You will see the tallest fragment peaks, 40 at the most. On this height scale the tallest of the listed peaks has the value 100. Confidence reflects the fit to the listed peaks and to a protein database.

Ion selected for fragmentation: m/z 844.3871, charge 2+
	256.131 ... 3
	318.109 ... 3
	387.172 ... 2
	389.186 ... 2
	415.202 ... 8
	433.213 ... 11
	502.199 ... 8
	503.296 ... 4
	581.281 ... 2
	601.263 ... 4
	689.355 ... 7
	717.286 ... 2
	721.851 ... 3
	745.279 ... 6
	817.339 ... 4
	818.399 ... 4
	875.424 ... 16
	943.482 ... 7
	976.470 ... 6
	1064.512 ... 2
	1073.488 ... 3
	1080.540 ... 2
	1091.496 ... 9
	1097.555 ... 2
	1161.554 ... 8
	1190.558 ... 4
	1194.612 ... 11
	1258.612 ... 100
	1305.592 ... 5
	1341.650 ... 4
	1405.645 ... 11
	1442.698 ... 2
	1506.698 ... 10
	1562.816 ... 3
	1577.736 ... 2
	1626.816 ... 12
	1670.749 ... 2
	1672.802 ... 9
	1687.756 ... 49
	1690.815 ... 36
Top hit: DYDVDHPGEADSVLR
Est. probability: 0.60
Neutral mass: 1686.760 Da
Ion assignments:
	256.131 ... 3 unknown
	318.109 ... 3 unknown
	387.172 ... 2 unknown
	389.186 ... 2 unknown
	415.202 ... 8 y8-NH3++
	433.213 ... 11 unknown
	502.199 ... 8 unknown
	503.296 ... 4 unknown
	581.281 ... 2 unknown
	601.263 ... 4 unknown
	689.355 ... 7 unknown
	717.286 ... 2 a6
	721.851 ... 3 unknown
	745.279 ... 6 b6
	817.339 ... 4 unknown
	818.399 ... 4 unknown
	875.424 ... 16 unknown
	943.482 ... 7 y9
	976.470 ... 6 unknown
	1064.512 ... 2 unknown
	1073.488 ... 3 unknown
	1080.540 ... 2 y10
	1091.496 ... 9 unknown
	1097.555 ... 2 unknown
	1161.554 ... 8 unknown
	1190.558 ... 4 unknown
	1194.612 ... 11 unknown
	1258.612 ... 100 unknown
	1305.592 ... 5 unknown
	1341.650 ... 4 unknown
	1405.645 ... 11 unknown
	1442.698 ... 2 unknown
	1506.698 ... 10 unknown
	1562.816 ... 3 unknown
	1577.736 ... 2 unknown
	1626.816 ... 12 unknown
	1670.749 ... 2 unknown
	1672.802 ... 9 unknown
	1687.756 ... 49 precursor
	1690.815 ... 36 unknown

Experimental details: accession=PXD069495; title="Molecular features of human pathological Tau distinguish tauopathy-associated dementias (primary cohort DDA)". Source organism: Homo sapiens. Sample details: material: cerebral cortex; clinical group: Alzheimer disease; extract: sarkosyl-insoluble fraction. The protease used was trypsin. The data come from timsTOF Pro.